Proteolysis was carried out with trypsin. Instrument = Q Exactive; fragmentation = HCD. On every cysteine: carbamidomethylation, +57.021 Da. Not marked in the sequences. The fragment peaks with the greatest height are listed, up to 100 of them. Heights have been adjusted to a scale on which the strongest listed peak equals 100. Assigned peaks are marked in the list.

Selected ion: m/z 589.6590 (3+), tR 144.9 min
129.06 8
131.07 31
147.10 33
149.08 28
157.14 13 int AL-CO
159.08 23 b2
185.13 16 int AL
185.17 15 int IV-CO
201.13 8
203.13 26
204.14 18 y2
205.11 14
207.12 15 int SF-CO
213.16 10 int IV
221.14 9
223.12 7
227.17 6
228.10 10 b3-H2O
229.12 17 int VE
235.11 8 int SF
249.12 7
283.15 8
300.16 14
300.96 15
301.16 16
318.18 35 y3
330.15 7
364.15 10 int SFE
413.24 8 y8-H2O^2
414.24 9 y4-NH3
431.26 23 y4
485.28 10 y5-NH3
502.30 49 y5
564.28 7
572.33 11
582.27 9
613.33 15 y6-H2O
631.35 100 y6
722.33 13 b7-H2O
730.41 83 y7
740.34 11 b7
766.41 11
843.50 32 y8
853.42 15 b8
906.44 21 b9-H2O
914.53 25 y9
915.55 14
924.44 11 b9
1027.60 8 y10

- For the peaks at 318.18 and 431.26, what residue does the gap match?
  The separation is 113.08, consistent with leucine or isoleucine (L/I) at residue mass 113.08.

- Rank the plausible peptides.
  * GTSFEFALAIVEALNGK	99%

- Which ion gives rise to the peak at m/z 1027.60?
  The peak at m/z 1027.60 comes from y10, that is, the last 10 residues (LAIVEALNGK), charge 1+.

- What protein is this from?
  Parkinson disease protein 7 (PARK7, Q99497), residues 159 to 175.